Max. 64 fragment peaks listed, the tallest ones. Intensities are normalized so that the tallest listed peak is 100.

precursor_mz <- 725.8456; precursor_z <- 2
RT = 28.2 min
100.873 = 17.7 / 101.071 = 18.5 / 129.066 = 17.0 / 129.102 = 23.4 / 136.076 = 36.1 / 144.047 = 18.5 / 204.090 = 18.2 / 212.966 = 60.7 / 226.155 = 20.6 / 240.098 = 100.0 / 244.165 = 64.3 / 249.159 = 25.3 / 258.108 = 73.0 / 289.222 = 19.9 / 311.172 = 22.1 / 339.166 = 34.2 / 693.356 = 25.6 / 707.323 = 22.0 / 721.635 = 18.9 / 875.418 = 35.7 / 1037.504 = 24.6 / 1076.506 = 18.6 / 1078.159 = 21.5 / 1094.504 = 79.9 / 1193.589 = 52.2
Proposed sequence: EQVGSEQTNSFPK
Est. probability: 0.90
Mods: none | Elemental formula: C61H95N17O24 | Mass error: +2.1 ppm | Intensity explained: 62% | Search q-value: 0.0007 | Protein: AVL9 cell migration associated (AVL9, A0AAA9T1V8) | Position in protein: 346-358 | Species: Bos taurus | Measured neutral mass: 1449.677 Da
Peaks accounted for:
100.873 = 17.7 (?) / 101.071 = 18.5 (immonium Q) / 129.066 = 17.0 (?) / 129.102 = 23.4 (y1-H2O) / 136.076 = 36.1 (?) / 144.047 = 18.5 (?) / 204.090 = 18.2 (?) / 212.966 = 60.7 (?) / 226.155 = 20.6 (y2-H2O) / 240.098 = 100.0 (b2-H2O) / 244.165 = 64.3 (y2) / 249.159 = 25.3 (?) / 258.108 = 73.0 (b2) / 289.222 = 19.9 (?) / 311.172 = 22.1 (?) / 339.166 = 34.2 (b3-H2O) / 693.356 = 25.6 (y6) / 707.323 = 22.0 (?) / 721.635 = 18.9 (?) / 875.418 = 35.7 (?) / 1037.504 = 24.6 (y9) / 1076.506 = 18.6 (y10-H2O) / 1078.159 = 21.5 (?) / 1094.504 = 79.9 (y10) / 1193.589 = 52.2 (y11)

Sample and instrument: Source species: Bos taurus. The digest was prepared with trypsin. The spectra were recorded on Q Exactive HF.